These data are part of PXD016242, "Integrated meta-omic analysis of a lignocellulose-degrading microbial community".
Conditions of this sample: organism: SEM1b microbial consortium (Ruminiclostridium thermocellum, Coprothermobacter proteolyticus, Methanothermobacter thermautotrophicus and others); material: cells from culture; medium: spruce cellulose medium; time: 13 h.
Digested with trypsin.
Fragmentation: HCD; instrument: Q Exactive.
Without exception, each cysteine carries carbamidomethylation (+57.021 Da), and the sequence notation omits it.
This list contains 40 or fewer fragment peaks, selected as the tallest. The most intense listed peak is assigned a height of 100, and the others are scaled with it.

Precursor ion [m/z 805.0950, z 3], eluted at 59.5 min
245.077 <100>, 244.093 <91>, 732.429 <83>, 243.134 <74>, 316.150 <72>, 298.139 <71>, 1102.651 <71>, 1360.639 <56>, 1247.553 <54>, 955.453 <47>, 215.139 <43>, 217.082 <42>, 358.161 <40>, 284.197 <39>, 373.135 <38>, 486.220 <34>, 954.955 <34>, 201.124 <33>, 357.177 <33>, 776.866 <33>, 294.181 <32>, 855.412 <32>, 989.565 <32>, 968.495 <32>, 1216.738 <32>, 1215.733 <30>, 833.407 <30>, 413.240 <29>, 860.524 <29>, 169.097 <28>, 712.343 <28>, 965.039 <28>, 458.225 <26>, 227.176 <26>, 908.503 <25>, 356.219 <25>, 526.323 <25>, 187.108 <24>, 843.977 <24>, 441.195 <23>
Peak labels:
b2-H2O	169.097
b2	187.108
b3-H2O	298.139
b3	316.150
y11	1247.553
y12	1360.639
Shortlist:
- VSEVLGLLEILDDEGGHVDLYK | tentative
Precursor neutral mass: 2412.263 Da